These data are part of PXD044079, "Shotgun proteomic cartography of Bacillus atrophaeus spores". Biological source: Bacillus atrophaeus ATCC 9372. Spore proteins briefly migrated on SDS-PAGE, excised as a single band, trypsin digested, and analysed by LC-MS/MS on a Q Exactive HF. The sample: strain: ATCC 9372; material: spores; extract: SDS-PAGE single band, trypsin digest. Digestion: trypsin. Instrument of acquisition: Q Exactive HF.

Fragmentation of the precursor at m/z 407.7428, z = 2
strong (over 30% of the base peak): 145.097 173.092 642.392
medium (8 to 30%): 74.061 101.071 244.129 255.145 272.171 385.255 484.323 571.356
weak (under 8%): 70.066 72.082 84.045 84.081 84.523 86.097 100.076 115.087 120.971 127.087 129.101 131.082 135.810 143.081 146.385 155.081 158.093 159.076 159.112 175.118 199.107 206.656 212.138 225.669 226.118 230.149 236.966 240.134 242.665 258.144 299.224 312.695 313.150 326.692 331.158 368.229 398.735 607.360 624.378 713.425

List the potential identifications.
TAASVIPR
Confidence in the match: near certain

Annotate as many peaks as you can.
145.097 → a2
173.092 → b2
642.392 → y6
571.356 → y5
272.171 → y2
484.323 → y4
385.255 → y3
74.061 → a1
255.145 → y2-NH3
244.129 → b3
175.118 → y1
159.076 → AS internal
72.082 → imm. V
240.134 → ASV-H2O internal
131.082 → AS-CO internal
115.087 → AA-CO internal
258.144 → ASV internal
86.097 → imm. L/I
313.150 → b4-H2O
143.081 → AA internal
226.118 → b3-H2O
368.229 → y3-NH3
312.695 → y6-H2O(2+)
70.066 → imm. P
398.735 → parent-H2O(2+)
624.378 → y6-H2O
155.081 → b2-H2O
713.425 → y7
242.665 → y4(2+)
331.158 → b4
158.093 → y1-NH3

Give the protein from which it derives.
Lipoprotein (BATR1942_13985, A0ABM5M0W3), residues 132 to 139.